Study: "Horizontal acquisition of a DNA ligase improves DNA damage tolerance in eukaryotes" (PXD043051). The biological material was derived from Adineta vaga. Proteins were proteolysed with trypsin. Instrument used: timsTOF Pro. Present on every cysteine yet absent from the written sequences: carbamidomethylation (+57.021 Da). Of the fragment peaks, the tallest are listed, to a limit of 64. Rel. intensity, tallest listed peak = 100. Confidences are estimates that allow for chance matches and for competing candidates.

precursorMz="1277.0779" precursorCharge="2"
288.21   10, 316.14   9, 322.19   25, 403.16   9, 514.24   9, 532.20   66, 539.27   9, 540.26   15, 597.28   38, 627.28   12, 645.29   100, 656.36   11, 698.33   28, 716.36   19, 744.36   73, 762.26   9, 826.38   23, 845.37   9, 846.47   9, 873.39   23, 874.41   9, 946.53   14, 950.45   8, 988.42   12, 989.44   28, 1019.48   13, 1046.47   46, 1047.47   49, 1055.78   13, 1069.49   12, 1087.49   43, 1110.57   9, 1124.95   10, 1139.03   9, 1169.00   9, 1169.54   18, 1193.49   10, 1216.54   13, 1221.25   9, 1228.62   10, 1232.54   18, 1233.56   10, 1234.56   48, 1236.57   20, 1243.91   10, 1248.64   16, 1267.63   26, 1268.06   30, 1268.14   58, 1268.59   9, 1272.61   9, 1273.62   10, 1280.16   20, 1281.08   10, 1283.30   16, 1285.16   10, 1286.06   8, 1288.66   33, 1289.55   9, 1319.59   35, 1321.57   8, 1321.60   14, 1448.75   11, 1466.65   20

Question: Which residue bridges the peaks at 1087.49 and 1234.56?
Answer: Observed 147.07, residue mass 147.07, matched to phenylalanine (F).

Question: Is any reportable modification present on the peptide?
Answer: Yes. Reportable: oxidation on M18.

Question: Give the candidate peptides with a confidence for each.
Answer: TDWEIVEDVFSWGYQTGM[Oxidation]AFR [99%]

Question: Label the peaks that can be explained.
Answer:
322.19,y2
403.16,b3
532.20,b4
540.26,y4
597.28,y5
627.28,b5-18
645.29,b5
698.33,y6
716.36,a6
744.36,b6
826.38,y7
873.39,b7
988.42,b8
989.44,y8
1046.47,y9
1047.47,y9 13C
1069.49,b9-18
1087.49,b9
1216.54,b10-18
1232.54,y10
1234.56,b10
1268.06,parent-18^2+
1319.59,y11
1321.60,b11
1466.65,y12

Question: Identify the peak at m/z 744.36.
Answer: m/z 744.36: b6, the first 6 residues (TDWEIV), charge 1+.

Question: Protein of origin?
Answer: Rhamnogalacturonase A/B/Epimerase-like pectate lyase domain-containing protein (EDS130_LOCUS9133, A0A814W160, Adineta ricciae), residues 254 to 274; the same sequence is also encoded elsewhere (other genes: 5).

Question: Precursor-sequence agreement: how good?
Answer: Calculated m/z 1277.0732 implies an error of +3.7 ppm.

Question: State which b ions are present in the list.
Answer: b3, b4, b5, b6, b7, b8, b9, b10 and b11.